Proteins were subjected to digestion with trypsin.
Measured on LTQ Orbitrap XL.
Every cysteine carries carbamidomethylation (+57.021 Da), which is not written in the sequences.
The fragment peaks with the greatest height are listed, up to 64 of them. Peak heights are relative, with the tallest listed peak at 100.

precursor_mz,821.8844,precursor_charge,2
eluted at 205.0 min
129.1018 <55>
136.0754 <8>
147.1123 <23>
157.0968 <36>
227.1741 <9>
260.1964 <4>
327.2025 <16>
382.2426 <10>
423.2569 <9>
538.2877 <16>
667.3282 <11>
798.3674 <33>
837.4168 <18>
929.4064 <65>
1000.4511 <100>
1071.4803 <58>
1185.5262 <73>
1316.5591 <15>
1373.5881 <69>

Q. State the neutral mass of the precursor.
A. 1641.754 Da, which is the difference m/z − 1.00728 multiplied by 2.

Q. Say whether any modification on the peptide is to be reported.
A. Nope.

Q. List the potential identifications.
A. GVLGMNAAMMEDYLK
Confidence: high, 99%
Other possibilities: none

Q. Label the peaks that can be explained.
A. 147.1123 = y1, 260.1964 = y2, 423.2569 = y3, 538.2877 = y4, 667.3282 = y5, 798.3674 = y6, 929.4064 = y7, 1000.4511 = y8, 1071.4803 = y9, 1185.5262 = y10, 1316.5591 = y11, 1373.5881 = y12, 157.0968 = b2, 327.2025 = b4, 129.1018 = a2, 136.0754 = immonium Y

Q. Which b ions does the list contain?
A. b2 and b4.

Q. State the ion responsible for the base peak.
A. At m/z 1000.4511 the ion is y8, which denotes the last 8 residues (AMMEDYLK), charge 1+.

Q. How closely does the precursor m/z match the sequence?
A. m/z calculated: 821.8855. Resulting error: -1.4 ppm.

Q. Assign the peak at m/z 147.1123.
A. The signal at m/z 147.1123 corresponds to y1, namely the last residue (K), charge 1+.